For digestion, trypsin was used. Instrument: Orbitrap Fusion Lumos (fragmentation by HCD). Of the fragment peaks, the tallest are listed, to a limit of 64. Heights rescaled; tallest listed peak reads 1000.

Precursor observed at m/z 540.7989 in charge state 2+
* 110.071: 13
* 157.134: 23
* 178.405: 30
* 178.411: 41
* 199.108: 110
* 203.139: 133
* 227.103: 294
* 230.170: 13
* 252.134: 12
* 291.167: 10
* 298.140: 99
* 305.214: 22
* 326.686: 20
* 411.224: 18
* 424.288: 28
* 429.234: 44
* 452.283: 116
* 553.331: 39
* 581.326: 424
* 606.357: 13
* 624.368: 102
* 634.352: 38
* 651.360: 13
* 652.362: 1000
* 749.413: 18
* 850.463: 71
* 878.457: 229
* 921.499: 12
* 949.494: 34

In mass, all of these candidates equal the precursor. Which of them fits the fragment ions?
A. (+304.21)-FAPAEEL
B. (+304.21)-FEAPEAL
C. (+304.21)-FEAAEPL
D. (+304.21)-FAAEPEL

(+304.21)-FEAPEAL, choice B. Matched b and y ions: 2 for A, 8 for B, 5 for C and 2 for D.

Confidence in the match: 0.99
Interpreted peaks:
b3	652.36
b2	581.33
internal PE	227.10
b5	878.46
y2	203.14
b1	452.28
internal PE-CO	199.11
a3	624.37
internal EAP	298.14
a5	850.46
y4	429.23
a2	553.33
b3-H2O	634.35
b6	949.49
a1	424.29
whole tag	305.21
y4-H2O	411.22
b4	749.41
a6	921.50